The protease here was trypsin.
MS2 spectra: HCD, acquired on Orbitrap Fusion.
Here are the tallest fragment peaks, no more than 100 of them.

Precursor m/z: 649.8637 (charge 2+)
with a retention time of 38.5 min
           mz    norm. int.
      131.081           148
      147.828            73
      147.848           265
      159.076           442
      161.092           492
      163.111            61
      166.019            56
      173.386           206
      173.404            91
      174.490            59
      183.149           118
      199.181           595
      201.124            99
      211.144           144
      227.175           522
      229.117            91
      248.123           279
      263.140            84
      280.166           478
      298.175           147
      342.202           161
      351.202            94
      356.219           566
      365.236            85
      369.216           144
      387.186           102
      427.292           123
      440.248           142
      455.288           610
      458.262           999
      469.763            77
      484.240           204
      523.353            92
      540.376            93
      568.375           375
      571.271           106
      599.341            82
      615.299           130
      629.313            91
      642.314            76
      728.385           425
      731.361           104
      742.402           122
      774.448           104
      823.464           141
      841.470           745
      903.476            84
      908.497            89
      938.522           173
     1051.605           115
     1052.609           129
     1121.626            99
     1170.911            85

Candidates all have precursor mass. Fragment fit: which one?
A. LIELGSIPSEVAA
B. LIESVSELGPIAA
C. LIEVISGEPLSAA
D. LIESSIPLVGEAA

Result: C, LIEVISGEPLSAA. Matched b and y ions: 3 for A, 3 for B, 11 for C and 3 for D.

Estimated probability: 99%
Peak assignments:
- int. SA-CO, 131.081
- int. SA, 159.076
- y2, 161.092
- int. PL-CO, 183.149
- a2, 199.181
- int. IS, 201.124
- int. PL, 211.144
- b2, 227.175
- int. EV, 229.117
- y3, 248.123
- int. PLS-H2O, 280.166
- int. PLS, 298.175
- int. IEV, 342.202
- b3, 356.219
- int. PLSA, 369.216
- int. ISGE, 387.186
- a4, 427.292
- y5-H2O, 440.248
- b4, 455.288
- y5, 458.262
- a5, 540.376
- b5, 568.375
- y8, 731.361
- b8-H2O, 823.464
- b8, 841.470
- b9, 938.522
- b10, 1051.605
- b10 isotope, 1052.609